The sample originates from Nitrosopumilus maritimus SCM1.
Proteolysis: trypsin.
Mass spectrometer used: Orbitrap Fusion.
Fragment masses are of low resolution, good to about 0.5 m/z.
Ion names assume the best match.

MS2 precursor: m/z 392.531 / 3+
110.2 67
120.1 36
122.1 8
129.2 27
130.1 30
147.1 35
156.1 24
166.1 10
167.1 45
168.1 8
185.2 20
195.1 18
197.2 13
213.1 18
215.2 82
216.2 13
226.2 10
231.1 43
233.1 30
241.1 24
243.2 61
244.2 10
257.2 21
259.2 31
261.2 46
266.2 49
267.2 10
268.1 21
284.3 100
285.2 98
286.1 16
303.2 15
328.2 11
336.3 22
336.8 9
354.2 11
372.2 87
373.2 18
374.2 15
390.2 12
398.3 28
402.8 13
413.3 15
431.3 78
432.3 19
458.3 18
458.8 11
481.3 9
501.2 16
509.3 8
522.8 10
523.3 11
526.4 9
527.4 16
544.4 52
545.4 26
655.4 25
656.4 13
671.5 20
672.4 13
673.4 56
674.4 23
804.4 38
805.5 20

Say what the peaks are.
284.3 = y2+, 372.2 = b3+, 215.2 = a2+, 431.3 = y3+, 110.2 = H immonium, 243.2 = b2+, 673.4 = y5+, 544.4 = y4+, 266.2 = y2-H2O+, 804.4 = y6+, 120.1 = F immonium, 147.1 = y1+, 129.2 = y1-H2O+, 674.4 = y5+ isotope, 805.5 = y6+ isotope, 432.3 = y3+ isotope, 527.4 = y4-NH3+, 413.3 = y3-H2O+, 402.8 = y6++, 354.2 = b3-H2O+, 122.1 = b2++

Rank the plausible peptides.
1. LEEMEIFHK, probability 99%

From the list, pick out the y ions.
y1, y2, y3, y4, y5 and y6.

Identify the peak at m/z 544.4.
The ion observed at m/z 544.4 is y4+. It represents the last 4 residues (IFHK), charge 1+.

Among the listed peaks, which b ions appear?
b2 and b3.

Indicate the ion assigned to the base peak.
The peak at m/z 284.3 comes from y2+, that is, the last 2 residues (HK), charge 1+.